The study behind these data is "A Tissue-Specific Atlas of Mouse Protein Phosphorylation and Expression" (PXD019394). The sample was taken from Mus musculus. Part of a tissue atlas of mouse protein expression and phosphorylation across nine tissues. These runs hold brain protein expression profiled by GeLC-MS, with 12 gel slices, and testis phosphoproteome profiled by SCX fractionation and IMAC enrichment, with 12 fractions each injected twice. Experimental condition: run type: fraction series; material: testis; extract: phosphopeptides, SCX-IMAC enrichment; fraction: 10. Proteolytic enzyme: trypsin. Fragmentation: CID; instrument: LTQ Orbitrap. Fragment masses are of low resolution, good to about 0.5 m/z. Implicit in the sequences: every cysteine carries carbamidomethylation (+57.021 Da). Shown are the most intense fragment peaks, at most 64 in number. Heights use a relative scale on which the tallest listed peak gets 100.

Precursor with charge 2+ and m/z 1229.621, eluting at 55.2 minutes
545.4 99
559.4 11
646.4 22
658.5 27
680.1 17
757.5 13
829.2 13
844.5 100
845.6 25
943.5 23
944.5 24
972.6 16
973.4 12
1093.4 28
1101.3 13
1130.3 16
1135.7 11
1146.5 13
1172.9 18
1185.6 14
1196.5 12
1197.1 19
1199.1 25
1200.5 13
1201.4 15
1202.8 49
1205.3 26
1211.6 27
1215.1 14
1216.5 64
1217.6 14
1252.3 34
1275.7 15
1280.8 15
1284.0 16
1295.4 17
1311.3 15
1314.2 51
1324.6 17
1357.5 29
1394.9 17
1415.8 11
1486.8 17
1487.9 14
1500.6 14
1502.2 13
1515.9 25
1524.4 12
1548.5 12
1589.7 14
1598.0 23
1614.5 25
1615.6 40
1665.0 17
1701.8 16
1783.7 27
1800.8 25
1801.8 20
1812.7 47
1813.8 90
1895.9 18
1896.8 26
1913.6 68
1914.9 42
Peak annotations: 658.5 -> y6+ | 757.5 -> y7+ +V | 943.5 -> y9+ +VS | 1357.5 -> y12+ +DWL | 1486.8 -> y13+ +E | 1812.7 -> y16+ +PTQ | 1135.7 -> y20++ | 646.4 -> b6+ | 972.6 -> b9+ +PTQ | 1101.3 -> b10+ +E | 1216.5 -> b11+ +D | 1701.8 -> b15+ | 1800.8 -> b16+ +V | 1783.7 -> b16-NH3+ | 944.5 -> a9+ | 545.4 -> y5+ or b5+ | 844.5 -> y8+ or b8+ | 1614.5 -> y14+ or b14+ | 1895.9 -> b17-H2O+ or y17-H2O+ | 1896.8 -> b17-NH3+ or y17-NH3+ | 1913.6 -> y17+ or b17+ | 973.4 -> b9+ 13C | 1217.6 -> b11+ 13C | 1487.9 -> y13+ 13C | 1801.8 -> b16+ 13C
Candidate sequences:
  MGLKDTPTQEDWLVSVLPEGSR (0.99)
Elemental formula: C107H172N28O36S | Calculated mass: 2457.2210 Da | Explained intensity: 47% | Backbone bonds with an ion: 8 of 21 | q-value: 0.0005 | Source protein: Xaa-Pro aminopeptidase 1 (Xpnpep1, Q6P1B1) | Location: 95-116 | Protein's organism: Mus musculus | Neutral mass: 2457.227 Da